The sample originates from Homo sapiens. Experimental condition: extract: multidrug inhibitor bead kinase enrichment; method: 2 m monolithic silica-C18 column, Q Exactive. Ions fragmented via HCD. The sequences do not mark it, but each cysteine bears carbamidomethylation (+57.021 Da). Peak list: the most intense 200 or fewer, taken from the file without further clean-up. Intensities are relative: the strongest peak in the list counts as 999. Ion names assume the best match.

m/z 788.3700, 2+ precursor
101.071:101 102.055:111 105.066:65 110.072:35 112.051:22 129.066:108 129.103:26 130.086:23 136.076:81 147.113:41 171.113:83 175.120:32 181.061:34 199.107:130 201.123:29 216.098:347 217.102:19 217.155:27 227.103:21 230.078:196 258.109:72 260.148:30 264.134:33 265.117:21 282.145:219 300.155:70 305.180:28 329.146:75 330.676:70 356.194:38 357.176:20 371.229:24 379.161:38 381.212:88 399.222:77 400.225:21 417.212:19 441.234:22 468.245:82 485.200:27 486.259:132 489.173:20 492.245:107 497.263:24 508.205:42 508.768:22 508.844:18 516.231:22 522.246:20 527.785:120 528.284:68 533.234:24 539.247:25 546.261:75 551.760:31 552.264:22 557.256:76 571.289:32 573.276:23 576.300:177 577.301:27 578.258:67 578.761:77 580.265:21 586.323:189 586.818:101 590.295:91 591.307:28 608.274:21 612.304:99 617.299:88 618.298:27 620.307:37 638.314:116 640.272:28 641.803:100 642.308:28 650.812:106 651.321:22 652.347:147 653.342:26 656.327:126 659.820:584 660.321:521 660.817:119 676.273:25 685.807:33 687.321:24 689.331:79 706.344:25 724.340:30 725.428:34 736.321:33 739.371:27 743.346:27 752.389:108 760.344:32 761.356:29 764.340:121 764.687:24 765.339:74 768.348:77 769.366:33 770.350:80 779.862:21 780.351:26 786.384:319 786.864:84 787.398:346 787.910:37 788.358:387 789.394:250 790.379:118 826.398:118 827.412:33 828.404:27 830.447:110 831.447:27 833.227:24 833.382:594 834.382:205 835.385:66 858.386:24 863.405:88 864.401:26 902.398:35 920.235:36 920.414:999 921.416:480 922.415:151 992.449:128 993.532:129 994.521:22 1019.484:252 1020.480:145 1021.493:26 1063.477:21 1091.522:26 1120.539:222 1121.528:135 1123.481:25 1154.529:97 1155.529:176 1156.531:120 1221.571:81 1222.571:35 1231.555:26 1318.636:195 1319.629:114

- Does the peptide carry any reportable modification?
  None.

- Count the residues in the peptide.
  16 residues in total.

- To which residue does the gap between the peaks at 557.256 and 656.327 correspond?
  Observed 99.071, residue mass 99.068, matched to valine (V).

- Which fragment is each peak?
  147.113: y1 +K; 305.180: y3 +SA; 576.300: y6 +PSS; 833.382: y8 +PC; 920.414: y9 +S; 1019.484: y10 +V; 1120.539: y11 +T; 1221.571: y12 +T; 1318.636: y13 +P; 659.820: y13^2+; 724.340: y14^2+ +E; 129.066: b2 +GA; 258.109: b3 +E; 557.256: b6 +PTT; 656.327: b7 +V; 129.103: y1-H2O; 130.086: y1-NH3; 201.123: y2-NH3; 902.398: y9-H2O; 551.760: y11-H2O^2+; 650.812: y13-H2O^2+; 539.247: b6-H2O; 638.314: b7-H2O; 101.071: a2; 779.862: precursor-NH3^2+; 171.113: PT-CO internal; 199.107: PT internal; 227.103: EP internal; 282.145: PTT-H2O internal; 300.155: PTT internal; 399.222: PTTV internal; 486.259: PTTVS internal; 102.055: E immonium; 400.225: PTTV internal 13C; 552.264: y11-H2O^2+ 13C; 577.301: y6 13C; 660.321: y13^2+ 13C; 660.817: y13^2+ 13C2; 834.382: y8 13C; 835.385: y8 13C2; 921.416: y9 13C; 922.415: y9 13C2; 1020.480: y10 13C; 1222.571: y12 13C; 1319.629: y13 13C

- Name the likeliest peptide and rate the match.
  GAEPTTVSPCPSSSAK
Estimated probability: 0.99
Lower-ranked matches: n/a

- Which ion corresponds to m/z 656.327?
  m/z 656.327 is assigned as b7, that is, the first 7 residues (GAEPTTV), charge 1+.

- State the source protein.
  Tyrosine-protein kinase Yes (YES1, P07947), residues 33 to 48.